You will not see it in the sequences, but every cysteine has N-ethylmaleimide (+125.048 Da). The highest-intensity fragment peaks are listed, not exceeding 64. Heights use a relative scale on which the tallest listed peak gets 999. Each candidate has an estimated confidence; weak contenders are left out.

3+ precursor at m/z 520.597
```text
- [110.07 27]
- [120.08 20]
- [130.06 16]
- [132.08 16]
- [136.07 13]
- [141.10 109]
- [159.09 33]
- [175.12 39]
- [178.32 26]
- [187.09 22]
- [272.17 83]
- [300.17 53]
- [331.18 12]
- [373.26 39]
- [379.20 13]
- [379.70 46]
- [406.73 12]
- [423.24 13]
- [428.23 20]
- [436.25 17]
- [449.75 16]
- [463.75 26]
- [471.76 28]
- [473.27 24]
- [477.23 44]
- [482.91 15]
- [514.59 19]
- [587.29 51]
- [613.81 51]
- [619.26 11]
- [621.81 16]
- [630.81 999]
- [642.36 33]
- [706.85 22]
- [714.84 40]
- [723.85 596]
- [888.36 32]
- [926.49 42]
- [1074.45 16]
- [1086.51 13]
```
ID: IWSCFRPGDVVR [99%]
Elemental formula: C71H106N20O18S | Calculated monoisotopic mass: 1558.7715 Da | Backbone bonds with an ion: 7 of 11 | Neutral mass: 1558.769 Da
Fragment matches: 630.81 y_10^2 | 723.85 y_11^2 | 272.17 a_2 | 300.17 b_2 | 587.29 y_9^2 | 714.84 y_11-H2O^2 | 373.26 y_3 | 175.12 y_1 | 159.09 imm(W) | 642.36 y_6 | 473.27 y_8^2 | 120.08 imm(F) | 514.59 p-H2O^3 | 619.26 internal-SCFR

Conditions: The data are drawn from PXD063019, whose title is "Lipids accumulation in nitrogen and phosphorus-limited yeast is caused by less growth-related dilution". The study's record names Yarrowia lipolytica and Rhodotorula toruloides. Sample details: strain: IFO0880; material: cells; method: label-free data-dependent acquisition, Orbitrap Fusion Lumos. Protein digestion was performed with trypsin. Acquired with HCD fragmentation.